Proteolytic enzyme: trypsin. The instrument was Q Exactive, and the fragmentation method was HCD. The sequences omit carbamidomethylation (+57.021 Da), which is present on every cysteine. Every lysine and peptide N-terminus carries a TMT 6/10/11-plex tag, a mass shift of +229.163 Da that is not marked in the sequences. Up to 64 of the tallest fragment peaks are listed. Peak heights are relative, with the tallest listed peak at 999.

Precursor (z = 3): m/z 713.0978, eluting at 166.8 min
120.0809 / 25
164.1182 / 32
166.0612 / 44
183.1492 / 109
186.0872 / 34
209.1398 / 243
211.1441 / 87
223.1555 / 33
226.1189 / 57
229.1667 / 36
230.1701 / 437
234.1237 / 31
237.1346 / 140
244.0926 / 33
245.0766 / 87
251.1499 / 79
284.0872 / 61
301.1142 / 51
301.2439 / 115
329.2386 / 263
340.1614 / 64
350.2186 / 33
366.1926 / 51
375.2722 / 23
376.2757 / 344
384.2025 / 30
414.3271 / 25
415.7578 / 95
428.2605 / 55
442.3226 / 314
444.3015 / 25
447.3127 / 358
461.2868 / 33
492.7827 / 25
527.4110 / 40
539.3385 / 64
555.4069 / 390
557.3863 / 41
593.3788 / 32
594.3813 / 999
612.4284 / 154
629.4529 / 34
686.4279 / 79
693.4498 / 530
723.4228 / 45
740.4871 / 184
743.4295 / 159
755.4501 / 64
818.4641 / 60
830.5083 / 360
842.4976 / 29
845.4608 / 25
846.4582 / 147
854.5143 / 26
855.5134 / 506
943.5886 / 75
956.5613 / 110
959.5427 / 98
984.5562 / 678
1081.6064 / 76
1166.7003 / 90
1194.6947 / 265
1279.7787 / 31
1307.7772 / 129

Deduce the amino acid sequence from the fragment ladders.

For the precursor at m/z 713.0978 in charge state 3+, the neutral mass is 2136.272 Da.

From a start of water plus a proton (19.018), the y ions read from the C-terminal end:
y1 376.2757: +357.2579 = K(+229.16)
y2 447.3127: +71.0370 = A
y3 594.3813: +147.0686 = F
y4 693.4498: +99.0685 = V
y5 830.5083: +137.0585 = H
y6 943.5886: +113.0803 = L/I
Whole peptide (MH+) minus the last y ion: 1193.69 = an unread stretch

b ladder from the N-terminus, baseline proton = 1.007:
b1 329.2386: +328.2313 = V with the terminal +229.16
b2 442.3226: +113.0840 = L/I
b3 555.4069: +113.0843 = L/I
b4 612.4284: +57.0215 = G
b5 740.4871: +128.0587 = Q
b6 855.5134: +115.0263 = D
b7 984.5562: +129.0428 = E
b8 1081.6064: +97.0502 = P
b9 1194.6947: +113.0883 = L/I
b10 1307.7772: +113.0825 = L/I

The match is VLLGQDEPLIHVFAK (calculated mass 2136.271 Da). The masses do not tell L from I, so that choice is not read from the ladders.

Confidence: almost certain
Peaks accounted for: 120.08 (immonium F), 183.15 (int. PL-CO), 186.09 (int. GQ), 209.14 (int. HV-CO), 211.14 (int. PL), 223.16 (int. IH-CO), 230.17 (whole tag), 237.13 (int. HV), 244.09 (int. QD), 245.08 (int. DE), 251.15 (int. IH), 301.11 (int. GQD), 301.24 (a1), 329.24 (b1), 350.22 (int. IHV), 376.28 (y1), 384.20 (int. HVF), 414.33 (a2), 415.76 (y5++), 442.32 (b2), 447.31 (y2), 461.29 (int. PLIH), 527.41 (a3), 555.41 (b3), 594.38 (y3), 612.43 (b4), 693.45 (y4), 740.49 (b5), 830.51 (y5), 855.51 (b6), 943.59 (y6), 956.56 (a7), 984.56 (b7), 1081.61 (b8), 1166.70 (a9), 1194.69 (b9), 1279.78 (a10), 1307.78 (b10)